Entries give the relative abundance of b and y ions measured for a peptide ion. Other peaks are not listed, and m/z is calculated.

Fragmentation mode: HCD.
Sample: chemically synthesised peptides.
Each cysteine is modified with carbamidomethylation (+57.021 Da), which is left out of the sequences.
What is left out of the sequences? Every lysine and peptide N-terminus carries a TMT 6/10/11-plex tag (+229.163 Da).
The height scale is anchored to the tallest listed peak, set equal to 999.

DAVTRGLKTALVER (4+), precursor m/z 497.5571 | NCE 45
175.119=999 y1
304.162=90 y2
345.197=509 b1
386.729=60 b5(2+)
403.230=100 y3
416.234=579 b2
467.626=120 b9(3+)
491.305=230 b10(3+)
491.642=150 y11(3+)
515.303=400 b3
516.314=210 y4
523.332=110 y7(2+)
528.999=110 b11(3+)
548.344=120 y13(3+)
562.022=40 b12(3+)
579.874=60 y8(2+)
587.351=180 y5
605.036=90 b13(3+)
608.385=270 y9(2+)
616.350=70 b4
688.399=200 y6
700.935=110 b9(2+)
736.453=60 b10(2+)
736.959=70 y11(2+)
792.995=40 b11(2+)

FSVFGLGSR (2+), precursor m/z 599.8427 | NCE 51
175.119=759 y1
262.151=70 y2
319.172=110 y3
377.239=470 b1
432.257=70 y4
464.271=999 b2
489.278=120 y5
563.339=609 b3
636.346=100 y6
710.407=270 b4
735.415=30 y7
767.429=290 b5
822.447=70 y8

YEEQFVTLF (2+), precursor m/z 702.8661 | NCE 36
166.086=70 y1
279.170=60 y2
393.234=60 b1
522.276=120 b2
651.319=270 b3
779.377=999 b4
926.446=659 b5
1025.514=170 b6
1126.562=100 b7

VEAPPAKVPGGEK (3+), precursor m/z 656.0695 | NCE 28
529.318=200 b3
576.363=400 b7(2+)
625.897=999 b8(2+)
716.414=599 y5
719.445=400 y10(2+)

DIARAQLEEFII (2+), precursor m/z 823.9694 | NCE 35
132.102=20 y1
245.186=70 y2
345.197=110 b1
442.761=40 b6(2+)
458.281=20 b2
499.303=30 b7(2+)
529.318=20 b3
563.825=240 b8(2+)
628.346=999 b9(2+)
685.419=20 b4
701.880=889 b10(2+)
756.457=10 b5
758.422=330 b11(2+)
884.515=20 b6
997.599=20 b7
1126.642=30 b8
1189.658=20 y10
1255.684=80 b9
1302.742=40 y11
1402.753=50 b10

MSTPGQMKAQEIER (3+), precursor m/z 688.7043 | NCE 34
175.119=999 y1
304.162=53 y2
361.211=421 b1
417.246=342 y3
448.243=237 b2
546.288=105 y4
549.290=552 b3
551.825=79 y7(2+)
617.345=105 y8(2+)
660.364=526 b8(2+)
681.374=79 y9(2+)
695.883=131 b9(2+)
745.384=184 y6
758.411=762 y11(2+)
759.912=263 b10(2+)
808.935=131 y12(2+)
824.434=605 b11(2+)
831.423=184 b6
852.451=526 y13(2+)
880.976=184 b12(2+)
945.497=552 b13(2+)